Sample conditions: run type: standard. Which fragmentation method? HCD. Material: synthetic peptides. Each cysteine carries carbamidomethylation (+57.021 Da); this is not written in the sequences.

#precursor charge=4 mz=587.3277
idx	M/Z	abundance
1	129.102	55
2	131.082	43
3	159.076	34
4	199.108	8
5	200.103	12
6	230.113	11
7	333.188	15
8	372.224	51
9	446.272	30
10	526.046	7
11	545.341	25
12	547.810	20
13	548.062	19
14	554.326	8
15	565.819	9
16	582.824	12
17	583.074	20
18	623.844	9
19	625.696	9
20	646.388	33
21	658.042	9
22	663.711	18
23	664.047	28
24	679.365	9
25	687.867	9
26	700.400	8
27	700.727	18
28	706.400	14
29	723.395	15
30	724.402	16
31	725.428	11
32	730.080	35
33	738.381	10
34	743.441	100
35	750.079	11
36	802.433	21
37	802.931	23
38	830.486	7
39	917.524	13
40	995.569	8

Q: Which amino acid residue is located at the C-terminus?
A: Residue: arginine (R).

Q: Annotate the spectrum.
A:
333.19,y3 +ASR
446.27,y4 +L
545.34,y5 +V
646.39,y6 +T
743.44,y7 +P
372.22,y7(2+)
830.49,y15(2+)
625.70,y17(3+) +SK
663.71,y18(3+) +N
706.40,y19(3+) +Q
730.08,y20(3+) +A
547.81,y20(4+)
159.08,b2 +SA
230.11,b3 +A
687.87,b13(2+)
738.38,b14(2+) +T
802.43,b15(2+) +K
725.43,y7-H2O
131.08,a2
582.82,prec-H2O(4+)
583.07,prec-NH3(4+)
199.11,internal-PT
200.10,internal-AQ
548.06,y20(4+)+i
664.05,y18(3+)+i
802.93,b15(2+)+i

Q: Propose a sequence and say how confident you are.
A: SAAQNSKPRLSFSTKPTVLASR
Match probability: 99%